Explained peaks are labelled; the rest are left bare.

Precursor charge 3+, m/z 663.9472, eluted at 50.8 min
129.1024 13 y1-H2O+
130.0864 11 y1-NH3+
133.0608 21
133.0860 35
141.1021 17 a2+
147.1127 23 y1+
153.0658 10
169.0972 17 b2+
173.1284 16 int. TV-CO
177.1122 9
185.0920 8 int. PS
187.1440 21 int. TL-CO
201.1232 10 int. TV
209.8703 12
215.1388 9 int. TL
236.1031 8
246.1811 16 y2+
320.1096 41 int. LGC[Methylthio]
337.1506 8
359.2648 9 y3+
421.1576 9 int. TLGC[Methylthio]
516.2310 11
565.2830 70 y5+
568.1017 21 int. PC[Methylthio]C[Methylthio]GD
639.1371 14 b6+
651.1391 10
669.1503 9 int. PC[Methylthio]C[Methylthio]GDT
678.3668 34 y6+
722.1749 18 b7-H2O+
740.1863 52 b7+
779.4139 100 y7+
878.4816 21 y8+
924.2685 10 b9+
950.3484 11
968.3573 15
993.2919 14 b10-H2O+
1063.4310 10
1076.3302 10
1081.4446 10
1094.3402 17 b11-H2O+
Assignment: APC[Methylthio]C[Methylthio]GDTPSSTVTLGC[Methylthio]LVK
Assignment confidence: 0.99
Other contenders: none found
Precursor mass error: -0.5 ppm
Neutral mass: 1988.820 Da
Termini: one end was not made by the enzyme
Order not fixed by the main ion series: A1-P2, C3-D6, P8-S9, S10-T11, G15-C16

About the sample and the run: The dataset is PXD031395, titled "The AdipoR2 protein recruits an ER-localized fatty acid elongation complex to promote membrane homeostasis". The study's record names Caenorhabditis elegans and Homo sapiens. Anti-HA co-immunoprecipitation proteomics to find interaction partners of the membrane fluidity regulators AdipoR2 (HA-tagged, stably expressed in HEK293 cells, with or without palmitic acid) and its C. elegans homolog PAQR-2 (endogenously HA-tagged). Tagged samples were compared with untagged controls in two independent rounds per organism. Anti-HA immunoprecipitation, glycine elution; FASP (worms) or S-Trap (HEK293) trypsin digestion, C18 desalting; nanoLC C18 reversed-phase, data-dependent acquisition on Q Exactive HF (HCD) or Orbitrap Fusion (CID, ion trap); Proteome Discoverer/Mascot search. The sample: strain: HEK293; material: cells; genotype: HA::AdipoR2 stable expression; extract: anti-HA immunoprecipitate; method: Q Exactive HF, HCD. The peptides come from proteins digested with trypsin. Fragmentation | HCD.